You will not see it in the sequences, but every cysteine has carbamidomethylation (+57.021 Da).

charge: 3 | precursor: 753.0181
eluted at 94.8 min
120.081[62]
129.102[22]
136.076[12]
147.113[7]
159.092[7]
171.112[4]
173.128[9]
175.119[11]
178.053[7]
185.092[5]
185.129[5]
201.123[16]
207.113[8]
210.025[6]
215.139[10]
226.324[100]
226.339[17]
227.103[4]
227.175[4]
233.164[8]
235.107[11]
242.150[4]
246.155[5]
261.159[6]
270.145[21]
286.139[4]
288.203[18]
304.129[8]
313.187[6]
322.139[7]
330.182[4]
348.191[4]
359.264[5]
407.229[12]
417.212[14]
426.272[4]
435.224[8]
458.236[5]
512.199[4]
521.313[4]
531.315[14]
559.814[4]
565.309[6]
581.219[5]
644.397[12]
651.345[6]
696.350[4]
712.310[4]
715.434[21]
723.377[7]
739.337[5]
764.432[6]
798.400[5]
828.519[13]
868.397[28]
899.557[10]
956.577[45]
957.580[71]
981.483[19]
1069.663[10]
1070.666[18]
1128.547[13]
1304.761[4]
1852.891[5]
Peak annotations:
mz,ion
175.119,y1 +R
288.203,y2 +L
565.309,y4 +NY
696.350,y5 +M
868.397,y7 +DG
981.483,y8 +L
1128.547,y9 +F
512.199,b5-H2O
712.310,b7-H2O
215.139,a2
286.139,LGD internal
120.081,F immonium
136.076,Y immonium
Hits: {"ELGDDSLPSSQFLDGMNYLR": "90%"}
Elemental formula: C97H149N25O35S | Precursor error: -1.9 ppm | Explained intensity: 24% | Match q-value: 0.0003 | Organism: Rattus norvegicus | Observed mass: 2256.032 Da | Order not fixed by the main ion series: E1-Q11, D14-G15, N17-Y18
Probably mixed in: LSSFIGAIAIGDLVK, 2+, precursor 752.44. Ions: y1 147.113, b2 201.123, y3 359.264, b4 435.224, y5 531.315, y6 644.397, y7 715.434, y8 828.519, y9 899.557, y10 956.577, y11 1069.663

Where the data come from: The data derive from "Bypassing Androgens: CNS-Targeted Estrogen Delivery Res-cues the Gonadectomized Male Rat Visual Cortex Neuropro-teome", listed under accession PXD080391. Species sampled: Rattus norvegicus. Sample conditions: strain: Brown Norway; material: visual cortex. Peptides were produced with trypsin as the protease. Instrument of acquisition: Orbitrap Exploris 480.